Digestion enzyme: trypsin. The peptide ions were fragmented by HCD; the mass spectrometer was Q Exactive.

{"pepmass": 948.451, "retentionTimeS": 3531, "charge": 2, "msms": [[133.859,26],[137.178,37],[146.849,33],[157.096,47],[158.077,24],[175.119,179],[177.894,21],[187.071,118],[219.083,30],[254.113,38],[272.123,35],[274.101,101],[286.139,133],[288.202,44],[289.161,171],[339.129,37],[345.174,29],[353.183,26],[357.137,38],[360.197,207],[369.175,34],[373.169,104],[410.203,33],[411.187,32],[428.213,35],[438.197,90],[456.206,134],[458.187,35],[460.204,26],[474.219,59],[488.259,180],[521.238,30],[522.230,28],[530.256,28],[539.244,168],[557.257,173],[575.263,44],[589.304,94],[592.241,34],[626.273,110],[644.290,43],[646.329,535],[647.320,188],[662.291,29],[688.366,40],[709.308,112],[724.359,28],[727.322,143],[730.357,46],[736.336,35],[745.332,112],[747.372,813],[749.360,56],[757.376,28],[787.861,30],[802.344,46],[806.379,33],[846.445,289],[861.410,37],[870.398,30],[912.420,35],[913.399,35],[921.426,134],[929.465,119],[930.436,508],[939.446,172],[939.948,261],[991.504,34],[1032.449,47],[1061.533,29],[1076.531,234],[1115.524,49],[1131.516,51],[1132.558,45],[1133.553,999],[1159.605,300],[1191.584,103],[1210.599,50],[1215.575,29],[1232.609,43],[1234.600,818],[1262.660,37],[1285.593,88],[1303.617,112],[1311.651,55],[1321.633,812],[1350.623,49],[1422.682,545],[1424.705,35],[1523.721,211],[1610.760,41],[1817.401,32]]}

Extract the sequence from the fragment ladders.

The 2+ precursor at m/z 948.451 corresponds to a neutral mass of 1894.887 Da.

We read the y series from the C-terminus, starting from water plus a proton (19.018):
y1 175.119: +156.101 = R
y2 289.161: +114.042 = N
y3 360.197: +71.036 = A
y4 488.259: +128.062 = Q
y5 589.304: +101.045 = T
y6 646.329: +57.025 = G
y7 747.372: +101.043 = T
y8 846.445: +99.073 = V
y10 1076.531: +230.086 = a gap (could be E + T, in either order)
y11 1133.553: +57.022 = G
y12 1234.600: +101.047 = T
y13 1321.633: +87.033 = S
y14 1422.682: +101.049 = T
y15 1523.721: +101.039 = T
y16 1610.760: +87.039 = S
MH+ minus the last y ion: 285.13 = a gap (could be E + R, or V + W, in either order)

b ladder, starting at 1.007 for a proton, read from the N-terminus:
b 157.096: +156.089 = a gap (could be R, or G + V, in either order)
b 286.139: +129.043 = E
b 373.169: +87.030 = S
b 474.219: +101.050 = T
b 575.263: +101.044 = T
b 662.291: +87.028 = S

Reading, N- to C-terminus: [gap 156.089]ESTTSTG[gap 230.086]VTGTQANR (unresolved stretches are given as masses).

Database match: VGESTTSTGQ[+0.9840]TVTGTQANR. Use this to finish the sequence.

VG weighs 156.090, for the gap of 156.089.
Q[+0.9840]T weighs 230.090, for the gap of 230.086.
The peptide's calculated mass is 1894.887 Da.

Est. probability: 0.98
Assigned peaks: y11 at 1133.553 | y12 at 1234.600 | y7 at 747.372 | y13 at 1321.633 | y14 at 1422.682 | y6 at 646.329 | y8 at 846.445 | precursor-H2O++ isotope at 939.948 | y10 at 1076.531 | y15 at 1523.721 | y3 at 360.197 | y4 at 488.259 | y1 at 175.119 | b6-H2O at 557.257 | precursor-H2O++ at 939.446 | y2 at 289.161 | b5-H2O at 456.206 | b3 at 286.139 | int GE at 187.071 | y13-H2O at 1303.617 | b8-H2O at 745.332 | b4 at 373.169 | int GES at 274.101 | y5 at 589.304 | b5 at 474.219 | b12-H2O at 1131.516 | b2 at 157.096 | b11-H2O at 1032.449 | b6 at 575.263 | b7-H2O at 644.290 | y16 at 1610.760 | y17++ at 870.398 | b7 at 662.291 | a4 at 345.174 | y10-NH3++ at 530.256